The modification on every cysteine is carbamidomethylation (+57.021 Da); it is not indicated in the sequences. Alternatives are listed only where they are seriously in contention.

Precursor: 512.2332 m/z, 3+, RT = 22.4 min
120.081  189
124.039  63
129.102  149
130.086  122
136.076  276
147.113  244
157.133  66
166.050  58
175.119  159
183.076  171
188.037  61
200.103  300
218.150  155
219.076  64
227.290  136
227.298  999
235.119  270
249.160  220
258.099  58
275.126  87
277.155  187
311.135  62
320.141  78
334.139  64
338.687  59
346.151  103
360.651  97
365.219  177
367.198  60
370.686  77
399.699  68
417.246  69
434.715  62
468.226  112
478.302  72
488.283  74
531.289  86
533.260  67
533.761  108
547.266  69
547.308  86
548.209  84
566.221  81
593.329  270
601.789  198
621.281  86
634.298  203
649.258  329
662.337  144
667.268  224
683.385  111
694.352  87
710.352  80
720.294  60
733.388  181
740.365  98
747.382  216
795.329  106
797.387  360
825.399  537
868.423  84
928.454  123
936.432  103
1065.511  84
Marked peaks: 120.081: imm. F, 129.102: y1-H2O, 130.086: y1-NH3, 147.113: y1, 218.150: y2, 235.119: b2, 334.139: b6^2, 338.687: y6-CH4SO^2, 346.151: b3-H2O, 360.651: b7-H2O^2, 365.219: y3, 370.686: y6^2, 434.715: y8^2, 478.302: y4, 548.209: b5-H2O, 566.221: b5, 593.329: y5, 649.258: b6-H2O, 667.268: b6, 720.294: b7-H2O, 733.388: y7-CH4SO, 740.365: y6, 795.329: b8, 797.387: y7, 868.423: y8
ID: HPESN[Deamidated]TAGM[Oxidation]DIFAK [0.95]
PTMs: deamidation on N5 and oxidation on M9; Matched intensity: 39%; From protein: Chloride intracellular channel protein 4 (CLIC4, Q9Y696); Residues: 111-124; Protein's organism: Homo sapiens; Observed mass: 1533.678 Da; Residues whose order the peaks leave open: H1-P2, E3-N5

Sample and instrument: The biological material was derived from Homo sapiens. Peptides were generated by digestion with trypsin. Peptides were fragmented with HCD and the spectra were recorded on Orbitrap Exploris 480.